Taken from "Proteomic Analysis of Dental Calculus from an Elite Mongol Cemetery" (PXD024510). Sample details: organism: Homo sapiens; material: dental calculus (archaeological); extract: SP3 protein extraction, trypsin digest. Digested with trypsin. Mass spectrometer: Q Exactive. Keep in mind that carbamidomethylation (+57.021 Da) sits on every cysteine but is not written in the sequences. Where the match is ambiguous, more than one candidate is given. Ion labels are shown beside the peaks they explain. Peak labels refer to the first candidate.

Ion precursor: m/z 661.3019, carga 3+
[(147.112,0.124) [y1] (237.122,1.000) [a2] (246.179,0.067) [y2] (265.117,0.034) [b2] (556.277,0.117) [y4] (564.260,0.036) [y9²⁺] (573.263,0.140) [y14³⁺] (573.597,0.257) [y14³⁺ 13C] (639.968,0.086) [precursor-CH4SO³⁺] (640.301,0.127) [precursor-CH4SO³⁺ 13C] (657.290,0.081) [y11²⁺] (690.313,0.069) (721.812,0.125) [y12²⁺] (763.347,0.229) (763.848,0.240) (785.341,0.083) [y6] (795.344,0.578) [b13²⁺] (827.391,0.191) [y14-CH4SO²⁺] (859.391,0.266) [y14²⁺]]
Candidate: TYKFEGEARDNDYM(+15.99)VK
How sure: 99%
Mods: oxidation on M14
Molecular formula: C86H128N22O30S
Bond coverage: 9 of 15
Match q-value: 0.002
Precursor neutral mass: 1980.884 Da
Stretches of unproven order: T1-Y2, K3-F4, G6-E7, A8-D10, N11-D12